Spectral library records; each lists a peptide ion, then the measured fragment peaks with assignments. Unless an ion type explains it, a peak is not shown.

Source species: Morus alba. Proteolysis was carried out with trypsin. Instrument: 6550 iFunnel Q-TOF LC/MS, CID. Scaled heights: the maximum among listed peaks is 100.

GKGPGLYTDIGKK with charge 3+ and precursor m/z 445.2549
Peak: 824.45, Intensity: 25 <y7+>
Peak: 661.39, Intensity: 21 <y6+>
Peak: 643.37, Intensity: 20 <y6-H2O+>
Peak: 574.82, Intensity: 63 <y11++>
Peak: 560.33, Intensity: 26 <y5+>
Peak: 546.31, Intensity: 18 <y10++>
Peak: 510.30, Intensity: 19 <b6+>
Peak: 439.58, Intensity: 31 <precursor-NH3+++>
Peak: 412.72, Intensity: 26 <y7++>
Peak: 332.23, Intensity: 16 <y3+>
Peak: 331.19, Intensity: 15 <y6++>
Peak: 275.20, Intensity: 11 <y2+>
Peak: 186.12, Intensity: 54 <b2+>
Peak: 136.07, Intensity: 50 <immonium Y>
Peak: 129.10, Intensity: 100 <y1-H2O+>
Peak: 86.10, Intensity: 27 <immonium L/I>
Peak: 84.08, Intensity: 32 <immonium K-NH3>
Peak: 74.06, Intensity: 12 <y1++>
Probability: 99%

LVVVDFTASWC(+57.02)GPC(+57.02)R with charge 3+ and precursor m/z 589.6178
Peak: 993.39, Intensity: 15 <y8+>
Peak: 922.36, Intensity: 20 <y7+>
Peak: 835.32, Intensity: 11 <y6+>
Peak: 774.45, Intensity: 12 <b7+>
Peak: 649.25, Intensity: 58 <y5+>
Peak: 489.22, Intensity: 59 <y4+>
Peak: 488.19, Intensity: 14 <y8-H2O++>
Peak: 432.20, Intensity: 30 <y3+>
Peak: 325.13, Intensity: 30 <y5++>
Peak: 314.17, Intensity: 14 <VVD internal>
Peak: 312.23, Intensity: 17 <b3+>
Peak: 274.12, Intensity: 20 <SW internal>
Peak: 245.12, Intensity: 11 <y4++>
Peak: 213.16, Intensity: 43 <b2+>
Peak: 185.16, Intensity: 87 <a2+>
Peak: 159.09, Intensity: 100 <immonium W>
Peak: 120.08, Intensity: 12 <immonium F>
Peak: 86.09, Intensity: 23 <immonium L/I>
Peak: 72.08, Intensity: 27 <immonium V>
Probability: 99%

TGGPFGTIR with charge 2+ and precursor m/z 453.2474
Peak: 804.44, Intensity: 16 <y8+>
Peak: 747.41, Intensity: 28 <y7+>
Peak: 690.39, Intensity: 35 <y6+>
Peak: 593.34, Intensity: 25 <y5+>
Peak: 460.22, Intensity: 10 <b5+>
Peak: 446.27, Intensity: 38 <y4+>
Peak: 444.24, Intensity: 18 <precursor-H2O++>
Peak: 402.72, Intensity: 9 <y8++>
Peak: 374.21, Intensity: 69 <y7++>
Peak: 345.70, Intensity: 100 <y6++>
Peak: 336.70, Intensity: 14 <y6-H2O++>
Peak: 297.17, Intensity: 10 <y5++>
Peak: 216.09, Intensity: 24 <b3+>
Peak: 175.12, Intensity: 22 <y1+>
Peak: 159.08, Intensity: 61 <b2+>
Peak: 155.08, Intensity: 19 <GP internal>
Peak: 131.08, Intensity: 7 <a2+>
Peak: 127.09, Intensity: 15 <GP-CO internal>
Peak: 86.10, Intensity: 23 <immonium L/I>
Peak: 74.06, Intensity: 47 <a1+>
Peak: 70.07, Intensity: 13 <immonium P>
Probability: 99%